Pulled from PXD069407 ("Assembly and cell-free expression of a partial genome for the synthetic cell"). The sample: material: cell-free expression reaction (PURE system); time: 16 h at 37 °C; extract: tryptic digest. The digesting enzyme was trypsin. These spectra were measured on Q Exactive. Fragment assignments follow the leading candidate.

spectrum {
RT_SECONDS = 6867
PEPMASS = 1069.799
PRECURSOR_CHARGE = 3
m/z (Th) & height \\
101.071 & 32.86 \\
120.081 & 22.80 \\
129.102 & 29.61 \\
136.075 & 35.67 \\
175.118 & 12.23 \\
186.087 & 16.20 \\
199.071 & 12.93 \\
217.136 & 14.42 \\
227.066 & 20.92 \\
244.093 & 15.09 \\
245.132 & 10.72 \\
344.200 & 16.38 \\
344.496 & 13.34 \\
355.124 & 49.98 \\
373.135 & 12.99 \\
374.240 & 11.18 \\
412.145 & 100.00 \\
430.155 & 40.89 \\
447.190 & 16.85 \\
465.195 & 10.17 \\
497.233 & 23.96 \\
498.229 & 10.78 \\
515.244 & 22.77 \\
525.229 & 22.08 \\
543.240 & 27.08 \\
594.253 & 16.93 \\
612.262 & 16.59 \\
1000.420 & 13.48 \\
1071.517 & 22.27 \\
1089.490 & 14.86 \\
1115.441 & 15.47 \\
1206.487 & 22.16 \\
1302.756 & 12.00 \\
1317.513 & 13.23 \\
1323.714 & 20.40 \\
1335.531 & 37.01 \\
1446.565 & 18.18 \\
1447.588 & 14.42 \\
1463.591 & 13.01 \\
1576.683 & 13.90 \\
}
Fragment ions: 374.240 (y3 +LNK), 1000.420 (y6 +FAC[Glutathione]), 1115.441 (y7 +D), 1335.531 (y9 +GY), 1463.591 (y10 +Q), 1576.683 (y11 +L), 373.135 (b3 +EDQ), 430.155 (b4 +G), 543.240 (b5 +I), 129.102 (y1-H2O), 1317.513 (y9-H2O), 1446.565 (y10-NH3), 227.066 (b2-H2O), 355.124 (b3-H2O), 412.145 (b4-H2O), 525.229 (b5-H2O), 612.262 (b6-H2O), 515.244 (a5), 186.087 (int(QG)), 244.093 (int(DQ)), 465.195 (int(SFTE)), 101.071 (immonium Q), 120.081 (immonium F), 136.075 (immonium Y)
Interpretation: EDQGISFTEFSYNLLQGYDFAC[Glutathione]LNK (low)